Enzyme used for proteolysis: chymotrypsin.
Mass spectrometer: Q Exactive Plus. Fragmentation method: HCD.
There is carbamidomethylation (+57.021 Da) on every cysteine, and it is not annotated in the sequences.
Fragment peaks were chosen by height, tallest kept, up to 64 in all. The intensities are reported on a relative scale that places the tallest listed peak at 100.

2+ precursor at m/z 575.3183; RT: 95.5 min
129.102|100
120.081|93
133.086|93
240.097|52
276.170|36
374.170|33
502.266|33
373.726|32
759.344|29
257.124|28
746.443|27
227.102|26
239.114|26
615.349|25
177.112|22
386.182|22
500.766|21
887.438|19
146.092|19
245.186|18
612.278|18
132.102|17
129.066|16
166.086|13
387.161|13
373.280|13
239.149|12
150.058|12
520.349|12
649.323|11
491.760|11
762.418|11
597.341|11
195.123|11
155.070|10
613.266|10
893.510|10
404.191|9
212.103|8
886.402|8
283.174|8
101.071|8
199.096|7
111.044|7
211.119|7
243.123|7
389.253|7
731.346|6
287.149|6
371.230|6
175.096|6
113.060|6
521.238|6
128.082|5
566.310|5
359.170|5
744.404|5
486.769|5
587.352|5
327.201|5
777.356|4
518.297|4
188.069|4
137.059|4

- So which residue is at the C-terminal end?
  That is leucine or isoleucine (L/I).

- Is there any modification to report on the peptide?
  Modifications to report: none.

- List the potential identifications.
  #1 QQFPEFKIL	almost certain, 99%

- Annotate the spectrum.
  a1 at 101.07, immonium F at 120.08, y1 at 132.10, internal PE at 227.10, b2-H2O at 239.11, b2-NH3 at 240.10, y2 at 245.19, b2 at 257.12, internal FK at 276.17, y3 at 373.28, y6++ at 373.73, internal FPE at 374.17, b3-H2O at 386.18, b3-NH3 at 387.16, internal FKI at 389.25, b3 at 404.19, b8-H2O++ at 500.77, internal PEFK at 502.27, internal EFKI at 518.30, y4 at 520.35, internal FPEF at 521.24, prec-H2O++ at 566.31, b5-H2O at 612.28, b5-NH3 at 613.27, internal PEFKI at 615.35, y6 at 746.44, b6-H2O at 759.34, b6 at 777.36, b7-H2O at 887.44, y7 at 893.51

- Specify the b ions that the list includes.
  b2, b3 and b6.

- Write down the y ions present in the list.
  y1, y2, y3, y4, y6 and y7.

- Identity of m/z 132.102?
  m/z 132.102 = y1; the last residue (L), charge 1+.